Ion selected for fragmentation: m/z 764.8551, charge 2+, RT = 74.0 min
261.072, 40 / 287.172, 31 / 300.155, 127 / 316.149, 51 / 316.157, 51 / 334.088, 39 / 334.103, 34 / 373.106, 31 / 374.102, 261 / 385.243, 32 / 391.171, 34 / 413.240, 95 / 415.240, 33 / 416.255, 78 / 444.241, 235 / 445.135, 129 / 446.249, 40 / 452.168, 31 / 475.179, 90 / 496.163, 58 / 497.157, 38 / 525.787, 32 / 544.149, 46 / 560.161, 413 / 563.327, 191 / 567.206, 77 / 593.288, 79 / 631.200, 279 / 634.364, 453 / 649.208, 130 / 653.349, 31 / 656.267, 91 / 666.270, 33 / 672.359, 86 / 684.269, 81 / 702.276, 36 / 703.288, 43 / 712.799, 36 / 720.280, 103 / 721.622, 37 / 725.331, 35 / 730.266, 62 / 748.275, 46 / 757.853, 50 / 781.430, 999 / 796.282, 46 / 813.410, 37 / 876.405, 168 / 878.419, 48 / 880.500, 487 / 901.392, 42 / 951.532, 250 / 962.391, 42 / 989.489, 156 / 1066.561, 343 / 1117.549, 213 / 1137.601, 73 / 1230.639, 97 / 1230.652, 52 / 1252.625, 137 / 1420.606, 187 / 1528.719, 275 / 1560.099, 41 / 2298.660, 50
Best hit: EM[+15.9949]DADAVFAFQLR
Confidence: very strong
Mods: oxidation on M2
Formula: C67H101N17O22S
Precursor error: -4.7 ppm
Explained intensity: 57%
Protein: 3'-phosphoadenosine 5'-phosphosulfate synthase 2 (PAPSS2, A0AAA9SQ55)
Location: 405-417
Neutral mass: 1527.696 Da
Order not shown by the fragments: E1-M2, Q11-R13
Ion assignments: 334.103 is int(M[+15.9949]DA); 374.102 is b3-H2O; 416.255 is y3; 445.135 is b4-H2O; 560.161 is b5-H2O; 563.327 is y4; 631.200 is b6-H2O; 634.364 is y5; 649.208 is b6; 720.280 is a7; 730.266 is b7-H2O; 748.275 is b7; 781.430 is y6; 880.500 is y7; 951.532 is y8; 1066.561 is y9; 1137.601 is y10; 1252.625 is y11
Another precursor seems to contribute: DLAIQLGM[+15.9949]LDPAEK, 2+, precursor 765.39. Ions: 300.155 is b3; 413.240 is b4; 444.241 is y4; 876.405 is y8; 989.489 is y9; 1117.549 is y10; 1230.639 is y11

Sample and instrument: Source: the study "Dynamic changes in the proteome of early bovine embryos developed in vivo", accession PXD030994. Source species: Bos taurus. Enzymatic digestion was performed using trypsin. Measured on timsTOF Pro.